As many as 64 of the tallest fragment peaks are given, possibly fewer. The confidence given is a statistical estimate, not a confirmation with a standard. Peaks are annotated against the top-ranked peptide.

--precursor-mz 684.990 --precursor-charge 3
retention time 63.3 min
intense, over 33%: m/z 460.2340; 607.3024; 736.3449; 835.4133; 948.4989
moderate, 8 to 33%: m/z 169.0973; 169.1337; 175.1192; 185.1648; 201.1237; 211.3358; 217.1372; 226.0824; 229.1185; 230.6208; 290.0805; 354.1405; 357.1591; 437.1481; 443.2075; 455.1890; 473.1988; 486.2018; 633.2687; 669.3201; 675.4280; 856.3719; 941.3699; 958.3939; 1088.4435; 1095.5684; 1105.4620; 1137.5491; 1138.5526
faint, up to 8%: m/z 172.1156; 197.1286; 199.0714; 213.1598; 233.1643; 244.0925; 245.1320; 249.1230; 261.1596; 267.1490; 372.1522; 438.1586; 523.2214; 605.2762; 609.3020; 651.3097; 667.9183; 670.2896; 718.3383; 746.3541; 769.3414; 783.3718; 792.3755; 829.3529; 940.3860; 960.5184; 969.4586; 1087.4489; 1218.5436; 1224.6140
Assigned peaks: 175.1192 is y1+ +R, 460.2340 is y4+ +PGM, 230.6208 is y4++, 607.3024 is y5+ +F, 736.3449 is y6+ +E, 835.4133 is y7+ +V, 948.4989 is y8+ +L, 1095.5684 is y9+ +F, 1224.6140 is y10+ +E, 244.0925 is b2+ +EN, 372.1522 is b3+ +Q, 473.1988 is b4+ +T, 669.3201 is b6+ +PV, 829.3529 is b7+ +C[+57.0215], 958.3939 is b8+ +E, 1105.4620 is b9+ +F, 1218.5436 is b10+ +L, 443.2075 is y4-NH3+, 718.3383 is y6-H2O+, 226.0824 is b2-H2O+, 354.1405 is b3-H2O+, 455.1890 is b4-H2O+, 651.3097 is b6-H2O+, 940.3860 is b8-H2O+, 941.3699 is b8-NH3+, 1087.4489 is b9-H2O+, 1088.4435 is b9-NH3+, 169.1337 is internal-PV-CO, 185.1648 is internal-LV-CO, 197.1286 is internal-PV, 201.1237 is internal-VE-CO, 213.1598 is internal-LV, 229.1185 is internal-VE, 233.1643 is internal-FL-CO, 261.1596 is internal-FL, 290.0805 is internal-C[+57.0215]E, 357.1591 is internal-PVC[+57.0215], 437.1481 is internal-C[+57.0215]EF, 486.2018 is internal-PVC[+57.0215]E, 633.2687 is internal-PVC[+57.0215]EF, 746.3541 is internal-PVC[+57.0215]EFL
ID: ENQTPVC[+57.0215]EFLVEFPGMR [99%]
Molecular formula: C90H137N23O28S2; Calculated mass: 2051.9445 Da; Bond coverage: 12 of 16; Source protein: Thylakoid-associated single-stranded DNA-binding protein slr1034 (slr1034, P73145); Protein positions: 21-37; Precursor neutral mass: 2051.948 Da

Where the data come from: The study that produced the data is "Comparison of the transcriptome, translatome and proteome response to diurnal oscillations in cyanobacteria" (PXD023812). The biological material was derived from Synechocystis sp. PCC 6803 substr. GT-I. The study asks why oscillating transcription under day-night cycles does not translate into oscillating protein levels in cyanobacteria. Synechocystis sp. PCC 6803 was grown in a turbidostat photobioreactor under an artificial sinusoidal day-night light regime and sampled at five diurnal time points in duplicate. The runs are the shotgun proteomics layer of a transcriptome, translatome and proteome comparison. The sample: strain: PCC 6803 substrain GT-I; material: cells; medium: BG-11; setting: turbidostat photobioreactor, artificial day-night light regime, 7% CO2. Digestion was done with trypsin. Peptides were fragmented with HCD and the spectra were recorded on Q Exactive HF.